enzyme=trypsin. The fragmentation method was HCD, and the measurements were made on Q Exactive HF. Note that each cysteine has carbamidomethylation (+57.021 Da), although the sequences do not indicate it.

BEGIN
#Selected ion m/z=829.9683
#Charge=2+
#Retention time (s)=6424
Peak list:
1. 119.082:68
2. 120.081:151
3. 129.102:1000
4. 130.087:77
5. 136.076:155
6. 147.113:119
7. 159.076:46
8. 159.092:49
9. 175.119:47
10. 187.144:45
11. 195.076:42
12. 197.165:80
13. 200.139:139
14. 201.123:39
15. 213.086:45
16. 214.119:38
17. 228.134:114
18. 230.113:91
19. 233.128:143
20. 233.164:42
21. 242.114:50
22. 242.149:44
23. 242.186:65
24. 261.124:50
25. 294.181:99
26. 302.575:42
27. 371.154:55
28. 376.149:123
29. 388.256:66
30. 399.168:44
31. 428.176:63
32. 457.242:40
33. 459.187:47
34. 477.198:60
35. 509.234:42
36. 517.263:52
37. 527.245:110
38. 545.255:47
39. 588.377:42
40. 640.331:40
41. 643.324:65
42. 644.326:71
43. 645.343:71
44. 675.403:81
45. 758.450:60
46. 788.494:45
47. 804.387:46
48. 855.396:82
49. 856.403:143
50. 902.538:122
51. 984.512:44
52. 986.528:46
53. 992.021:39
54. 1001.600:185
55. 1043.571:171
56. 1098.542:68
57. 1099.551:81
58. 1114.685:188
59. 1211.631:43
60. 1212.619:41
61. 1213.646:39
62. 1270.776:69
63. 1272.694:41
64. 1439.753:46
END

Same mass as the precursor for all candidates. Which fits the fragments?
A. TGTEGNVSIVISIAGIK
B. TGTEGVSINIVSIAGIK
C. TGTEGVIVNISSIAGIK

C

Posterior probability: 99%
Fragment matches: 129.102 [y1-H2O], 1114.685 [y11], 1001.600 [y10], 902.538 [y9], 147.113 [y1], 527.245 [b6-H2O], 675.403 [y7], 130.087 [y1-NH3], 1270.776 [y13], 388.256 [y4], 242.186 [y2-H2O], 428.176 [b5-H2O], 371.154 [b4-H2O], 517.263 [a6], 242.114 [b3-H2O], 545.255 [b6], 159.076 [b2], 788.494 [y8], 242.149 [internal IAG], 588.377 [y6], 640.331 [b7-H2O]